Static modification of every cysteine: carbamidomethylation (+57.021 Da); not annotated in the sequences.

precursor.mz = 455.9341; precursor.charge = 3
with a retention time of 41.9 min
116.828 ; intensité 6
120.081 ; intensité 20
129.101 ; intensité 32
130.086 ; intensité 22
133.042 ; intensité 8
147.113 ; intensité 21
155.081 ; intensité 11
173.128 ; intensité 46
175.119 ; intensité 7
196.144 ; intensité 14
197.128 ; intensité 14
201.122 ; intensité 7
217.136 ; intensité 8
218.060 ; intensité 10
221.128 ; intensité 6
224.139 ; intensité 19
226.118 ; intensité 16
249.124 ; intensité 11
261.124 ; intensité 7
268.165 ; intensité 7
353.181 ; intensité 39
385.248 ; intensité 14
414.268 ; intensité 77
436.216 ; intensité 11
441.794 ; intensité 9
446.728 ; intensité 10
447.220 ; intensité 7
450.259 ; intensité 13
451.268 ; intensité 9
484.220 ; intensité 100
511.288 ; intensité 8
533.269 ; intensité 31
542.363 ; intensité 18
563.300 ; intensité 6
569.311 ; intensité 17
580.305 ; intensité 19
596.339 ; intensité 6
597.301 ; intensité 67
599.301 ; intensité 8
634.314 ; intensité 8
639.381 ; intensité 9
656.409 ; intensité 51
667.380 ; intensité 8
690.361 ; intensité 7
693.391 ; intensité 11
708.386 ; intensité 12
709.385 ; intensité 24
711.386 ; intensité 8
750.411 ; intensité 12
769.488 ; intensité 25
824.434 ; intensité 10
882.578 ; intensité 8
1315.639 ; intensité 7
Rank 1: QLE[Dehydrated]MILNKPGLK [85%] or something unlisted [15%]
Theoretical neutral mass: 1364.7850 Da
Precursor mass error: -3.3 ppm
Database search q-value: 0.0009
Marked peaks:
116.828 ; intensité 6 [n/a]
120.081 ; intensité 20 [n/a]
129.101 ; intensité 32 [y1-H2O+]
130.086 ; intensité 22 [y1-NH3+]
133.042 ; intensité 8 [n/a]
147.113 ; intensité 21 [y1+]
155.081 ; intensité 11 [internal PG]
173.128 ; intensité 46 [n/a]
175.119 ; intensité 7 [n/a]
196.144 ; intensité 14 [n/a]
197.128 ; intensité 14 [n/a]
201.122 ; intensité 7 [n/a]
217.136 ; intensité 8 [n/a]
218.060 ; intensité 10 [n/a]
221.128 ; intensité 6 [n/a]
224.139 ; intensité 19 [b2-H2O+]
226.118 ; intensité 16 [n/a]
249.124 ; intensité 11 [n/a]
261.124 ; intensité 7 [n/a]
268.165 ; intensité 7 [internal PGL]
353.181 ; intensité 39 [b3+]
385.248 ; intensité 14 [y7++]
414.268 ; intensité 77 [y4+]
436.216 ; intensité 11 [n/a]
441.794 ; intensité 9 [y8++]
446.728 ; intensité 10 [n/a]
447.220 ; intensité 7 [n/a]
450.259 ; intensité 13 [parent-NH3+++]
451.268 ; intensité 9 [n/a]
484.220 ; intensité 100 [b4+]
511.288 ; intensité 8 [n/a]
533.269 ; intensité 31 [n/a]
542.363 ; intensité 18 [y5+]
563.300 ; intensité 6 [n/a]
569.311 ; intensité 17 [a5+]
580.305 ; intensité 19 [n/a]
596.339 ; intensité 6 [n/a]
597.301 ; intensité 67 [b5+]
599.301 ; intensité 8 [n/a]
634.314 ; intensité 8 [n/a]
639.381 ; intensité 9 [y6-NH3+]
656.409 ; intensité 51 [y6+]
667.380 ; intensité 8 [n/a]
690.361 ; intensité 7 [n/a]
693.391 ; intensité 11 [n/a]
708.386 ; intensité 12 [n/a]
709.385 ; intensité 24 [n/a]
711.386 ; intensité 8 [n/a]
750.411 ; intensité 12 [n/a]
769.488 ; intensité 25 [y7+]
824.434 ; intensité 10 [b7+]
882.578 ; intensité 8 [y8+]
1315.639 ; intensité 7 [n/a]

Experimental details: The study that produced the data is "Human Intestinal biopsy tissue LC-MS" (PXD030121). The sample material stems from Homo sapiens. Conditions of this sample: material: colon biopsy tissue; clinical group: severe ulcerative colitis; treatment: none (no infliximab history). Digestion: trypsin. Spectra were acquired by HCD fragmentation; the instrument was Orbitrap Exploris 480.